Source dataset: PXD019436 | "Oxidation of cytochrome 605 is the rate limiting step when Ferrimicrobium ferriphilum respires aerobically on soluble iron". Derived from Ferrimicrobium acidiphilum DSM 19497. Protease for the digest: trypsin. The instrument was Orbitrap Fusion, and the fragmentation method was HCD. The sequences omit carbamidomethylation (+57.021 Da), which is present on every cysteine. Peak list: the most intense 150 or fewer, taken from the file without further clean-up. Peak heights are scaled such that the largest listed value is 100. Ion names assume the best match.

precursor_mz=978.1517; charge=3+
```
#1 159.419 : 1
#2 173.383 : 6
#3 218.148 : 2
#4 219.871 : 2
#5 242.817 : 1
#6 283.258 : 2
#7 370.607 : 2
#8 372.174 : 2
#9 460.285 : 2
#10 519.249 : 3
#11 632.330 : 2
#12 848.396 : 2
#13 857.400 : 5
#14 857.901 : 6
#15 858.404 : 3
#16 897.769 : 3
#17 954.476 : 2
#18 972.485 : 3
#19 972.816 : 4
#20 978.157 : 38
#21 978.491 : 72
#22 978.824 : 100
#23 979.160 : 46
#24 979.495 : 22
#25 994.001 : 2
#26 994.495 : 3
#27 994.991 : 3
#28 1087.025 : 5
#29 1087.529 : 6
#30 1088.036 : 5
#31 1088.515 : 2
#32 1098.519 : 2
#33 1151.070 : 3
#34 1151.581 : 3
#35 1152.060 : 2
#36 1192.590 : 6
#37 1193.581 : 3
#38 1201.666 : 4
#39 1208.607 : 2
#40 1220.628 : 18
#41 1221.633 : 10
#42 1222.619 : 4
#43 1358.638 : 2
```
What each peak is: 218.148 [y2], 460.285 [y4], 1208.607 [y11], 994.001 [y19++], 1087.025 [y21++], 1151.070 [y22++], 372.174 [b3], 519.249 [b4], 632.330 [b5], 972.485 [precursor-NH3+++], 978.157 [precursor+++], 972.816 [precursor-NH3+++ isotope], 978.491 [precursor+++ isotope], 978.824 [precursor+++ 2nd isotope], 979.160 [precursor+++ 3rd isotope], 994.495 [y19++ isotope], 994.991 [y19++ 2nd isotope], 1087.529 [y21++ isotope], 1088.036 [y21++ 2nd isotope], 1151.581 [y22++ isotope]
Sequence: IEEFLKGEGFTVESTGDADKGYVLQ[+0.9840]AK
Match confidence: 0.85
Next best: none close
Monoisotopic mass: 2931.4389 Da
Error: -1.9 ppm
Matched intensity: 73%
Cleavages seen: 8 of 26
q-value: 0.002
Protein: Uncharacterized protein (FEAC_18280, A0A0D8FTL5)
Residues: 23-49
Species: Ferrimicrobium acidiphilum
Order not fixed by the main ion series: I1-E3, G7-E8, G9-G16, D17-V23, L24-Q25, A26-K27